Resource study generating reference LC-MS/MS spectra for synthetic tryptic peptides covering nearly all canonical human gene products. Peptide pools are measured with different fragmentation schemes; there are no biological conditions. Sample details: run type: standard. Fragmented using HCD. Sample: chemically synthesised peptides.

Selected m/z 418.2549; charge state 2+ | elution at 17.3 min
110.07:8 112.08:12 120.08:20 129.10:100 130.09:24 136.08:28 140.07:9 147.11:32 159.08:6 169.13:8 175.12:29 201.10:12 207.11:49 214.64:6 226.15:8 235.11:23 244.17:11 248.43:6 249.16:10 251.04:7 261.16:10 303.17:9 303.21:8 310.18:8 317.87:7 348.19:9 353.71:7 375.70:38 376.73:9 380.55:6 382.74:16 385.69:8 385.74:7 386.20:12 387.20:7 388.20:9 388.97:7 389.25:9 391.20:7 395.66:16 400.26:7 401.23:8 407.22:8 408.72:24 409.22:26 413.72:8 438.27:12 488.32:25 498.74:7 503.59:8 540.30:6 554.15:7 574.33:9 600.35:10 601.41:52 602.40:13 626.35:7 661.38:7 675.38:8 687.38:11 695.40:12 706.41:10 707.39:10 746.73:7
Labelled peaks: y1 (147.11), y2 (261.16), y3 (389.25), y4 (488.32), y5 (601.41), y6 2+ (382.74), b2 (235.11), b3 (348.19), y1-H2O (129.10), y1-NH3 (130.09), a2 (207.11), Y immonium (136.08)
Proposed peptide: AYLVKNK
Confidence: very strong
Other possibilities: none found
Modified residues: none
Elemental formula: C39H66N10O10
Theoretical neutral mass: 834.4963 Da
Precursor mass error: -1.3 ppm
Bonds covered: 6 of 6
Residues the ladder does not order: none